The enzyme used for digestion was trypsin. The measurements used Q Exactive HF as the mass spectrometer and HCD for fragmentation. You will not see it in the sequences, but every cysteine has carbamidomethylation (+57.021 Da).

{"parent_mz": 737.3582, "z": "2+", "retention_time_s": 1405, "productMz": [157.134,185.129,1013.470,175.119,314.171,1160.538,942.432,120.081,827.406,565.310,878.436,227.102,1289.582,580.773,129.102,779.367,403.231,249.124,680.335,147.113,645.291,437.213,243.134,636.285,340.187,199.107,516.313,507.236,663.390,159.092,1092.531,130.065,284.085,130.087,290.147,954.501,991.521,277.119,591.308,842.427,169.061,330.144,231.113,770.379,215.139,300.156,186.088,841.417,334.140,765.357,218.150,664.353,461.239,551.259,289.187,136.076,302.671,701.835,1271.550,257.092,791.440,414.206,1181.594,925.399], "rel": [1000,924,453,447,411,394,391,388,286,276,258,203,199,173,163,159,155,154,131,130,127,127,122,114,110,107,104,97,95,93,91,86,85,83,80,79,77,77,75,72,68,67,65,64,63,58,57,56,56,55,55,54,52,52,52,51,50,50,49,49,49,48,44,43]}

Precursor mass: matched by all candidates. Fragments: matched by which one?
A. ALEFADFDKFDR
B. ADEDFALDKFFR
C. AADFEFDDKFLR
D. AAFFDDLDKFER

Candidate A.

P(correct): 99%
Explained peaks:
157.134	a2
185.129	b2
1013.470	y8
175.119	y1
314.171	b3
1160.538	y9
942.432	y7
120.081	imm F
827.406	y6
565.310	y4
1289.582	y10
580.773	y9²⁺
249.124	internal EF-CO
680.335	y5
645.291	y10²⁺
437.213	y3
243.134	internal LE
636.285	y10-H2O²⁺
507.236	y8²⁺
290.147	y2
277.119	internal EF
215.139	internal LE-CO
334.140	internal FAD
461.239	b4
701.835	y11²⁺
414.206	y6²⁺
925.399	y7-NH3